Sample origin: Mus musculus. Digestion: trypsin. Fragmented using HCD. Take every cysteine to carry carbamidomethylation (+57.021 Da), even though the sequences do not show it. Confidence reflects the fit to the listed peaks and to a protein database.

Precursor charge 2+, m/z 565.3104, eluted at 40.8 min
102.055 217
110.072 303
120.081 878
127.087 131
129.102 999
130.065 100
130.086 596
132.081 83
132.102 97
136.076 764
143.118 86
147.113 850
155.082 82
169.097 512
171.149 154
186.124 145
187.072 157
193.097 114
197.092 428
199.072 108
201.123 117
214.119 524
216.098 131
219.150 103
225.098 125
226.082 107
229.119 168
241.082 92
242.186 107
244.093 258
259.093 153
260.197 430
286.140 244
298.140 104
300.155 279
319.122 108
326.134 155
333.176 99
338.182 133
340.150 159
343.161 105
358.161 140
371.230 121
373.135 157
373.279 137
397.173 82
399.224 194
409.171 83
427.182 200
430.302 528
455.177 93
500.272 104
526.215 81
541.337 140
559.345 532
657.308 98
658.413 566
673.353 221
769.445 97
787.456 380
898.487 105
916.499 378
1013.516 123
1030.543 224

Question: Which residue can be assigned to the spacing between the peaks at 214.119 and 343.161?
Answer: The gap equals 129.042 and corresponds to glutamate (E), which has a residue mass of 129.043.

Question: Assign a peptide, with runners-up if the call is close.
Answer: VNEEVEGLIK (confidence 0.99)

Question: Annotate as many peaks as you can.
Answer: 147.113 is y1, 260.197 is y2, 373.279 is y3, 430.302 is y4, 559.345 is y5, 658.413 is y6, 787.456 is y7, 916.499 is y8, 1030.543 is y9, 214.119 is b2, 343.161 is b3, 129.102 is y1-H2O, 130.086 is y1-NH3, 242.186 is y2-H2O, 541.337 is y5-H2O, 769.445 is y7-H2O, 898.487 is y8-H2O, 1013.516 is y9-NH3, 197.092 is b2-NH3, 326.134 is b3-NH3, 455.177 is b4-NH3, 186.124 is a2, 187.072 is internal-EG, 201.123 is internal-EV-CO, 216.098 is internal-NE-CO, 226.082 is internal-NE-H2O, 229.119 is internal-EV, 241.082 is internal-EE-H2O, 244.093 is internal-NE, 259.093 is internal-EE, 286.140 is internal-VEG, 300.155 is internal-EGL, 340.150 is internal-EEV-H2O, 358.161 is internal-EEV, 373.135 is internal-NEE, 399.224 is internal-VEGL, 102.055 is imm E